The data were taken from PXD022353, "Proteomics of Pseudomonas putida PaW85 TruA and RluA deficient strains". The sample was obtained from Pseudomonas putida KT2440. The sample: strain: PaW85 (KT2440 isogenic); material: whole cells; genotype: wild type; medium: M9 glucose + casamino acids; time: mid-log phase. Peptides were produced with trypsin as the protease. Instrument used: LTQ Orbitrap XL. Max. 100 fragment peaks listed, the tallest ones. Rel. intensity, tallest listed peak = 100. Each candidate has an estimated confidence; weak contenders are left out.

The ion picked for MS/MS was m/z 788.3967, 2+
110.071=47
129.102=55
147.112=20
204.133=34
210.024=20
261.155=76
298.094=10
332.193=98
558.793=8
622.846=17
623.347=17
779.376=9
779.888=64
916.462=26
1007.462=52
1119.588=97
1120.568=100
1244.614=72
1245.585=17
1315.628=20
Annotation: 332.193 is y4 | 261.155 is y3 | 1244.614 is b12 | 779.888 is prec-NH3++ | 129.102 is y1-H2O | 204.133 is y2 | 916.462 is b9 | 1315.628 is b13 | 147.112 is y1
Rank 1: AGFDRLNAAQAEAGGK
Estimated probability: 0.90
Molecular formula: C66H106N22O23 | Calculated mass: 1574.7801 Da | Precursor mass error: -0.8 ppm | Intensity explained: 54% | Backbone bonds with an ion: 5 of 15 | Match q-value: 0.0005